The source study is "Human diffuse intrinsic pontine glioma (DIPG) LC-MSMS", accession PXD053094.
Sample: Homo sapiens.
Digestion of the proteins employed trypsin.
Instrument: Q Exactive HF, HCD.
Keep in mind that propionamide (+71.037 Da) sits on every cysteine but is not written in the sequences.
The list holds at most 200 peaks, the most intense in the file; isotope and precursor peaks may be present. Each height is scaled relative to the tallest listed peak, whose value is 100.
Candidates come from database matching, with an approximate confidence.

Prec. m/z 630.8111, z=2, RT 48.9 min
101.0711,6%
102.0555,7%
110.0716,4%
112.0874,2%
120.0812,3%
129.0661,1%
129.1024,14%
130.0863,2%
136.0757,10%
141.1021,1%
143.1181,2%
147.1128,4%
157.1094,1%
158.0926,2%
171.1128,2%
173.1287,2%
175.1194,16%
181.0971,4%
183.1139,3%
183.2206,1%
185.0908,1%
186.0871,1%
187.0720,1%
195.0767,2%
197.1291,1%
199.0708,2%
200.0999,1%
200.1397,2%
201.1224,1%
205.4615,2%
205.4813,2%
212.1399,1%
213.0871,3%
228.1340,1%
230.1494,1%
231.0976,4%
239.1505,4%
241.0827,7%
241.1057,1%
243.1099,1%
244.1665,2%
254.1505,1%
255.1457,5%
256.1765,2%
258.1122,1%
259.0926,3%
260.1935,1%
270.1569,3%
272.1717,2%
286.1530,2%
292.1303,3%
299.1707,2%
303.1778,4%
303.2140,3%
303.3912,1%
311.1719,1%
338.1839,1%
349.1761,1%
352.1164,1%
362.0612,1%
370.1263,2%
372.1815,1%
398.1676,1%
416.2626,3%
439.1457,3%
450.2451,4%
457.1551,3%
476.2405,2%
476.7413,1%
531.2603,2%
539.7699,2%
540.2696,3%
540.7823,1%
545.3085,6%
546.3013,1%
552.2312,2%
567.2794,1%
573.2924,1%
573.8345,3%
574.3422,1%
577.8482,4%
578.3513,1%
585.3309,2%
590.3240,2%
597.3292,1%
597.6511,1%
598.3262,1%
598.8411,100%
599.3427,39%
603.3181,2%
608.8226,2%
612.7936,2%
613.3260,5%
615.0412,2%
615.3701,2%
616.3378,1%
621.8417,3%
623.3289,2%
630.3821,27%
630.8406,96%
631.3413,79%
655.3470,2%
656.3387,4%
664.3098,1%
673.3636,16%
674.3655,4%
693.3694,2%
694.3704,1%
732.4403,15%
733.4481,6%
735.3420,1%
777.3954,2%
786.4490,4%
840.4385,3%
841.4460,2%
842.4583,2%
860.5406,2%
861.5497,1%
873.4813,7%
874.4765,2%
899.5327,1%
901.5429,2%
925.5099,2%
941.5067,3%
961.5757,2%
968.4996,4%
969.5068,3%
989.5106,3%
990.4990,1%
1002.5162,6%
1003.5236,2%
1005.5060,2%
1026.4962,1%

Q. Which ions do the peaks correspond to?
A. {"101.0711": "imm(Q)", "102.0555": "a1", "112.0874": "imm(R-17)", "157.1094": "y1-18", "158.0926": "y1-17", "175.1194": "y1", "231.0976": "a2", "241.0827": "b2-18", "259.0926": "b2", "286.1530": "y2-17", "303.1778": "y2", "370.1263": "b3-18", "416.2626": "y3", "457.1551": "b4-18", "545.3085": "y4", "656.3387": "y5-17", "673.3636": "y5", "674.3655": "y5 13C", "786.4490": "y6", "873.4813": "y7", "1002.5162": "y8", "1003.5236": "y8 13C"}

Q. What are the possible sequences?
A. EEESIQEIQR (prob. 99%)

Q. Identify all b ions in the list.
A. b2.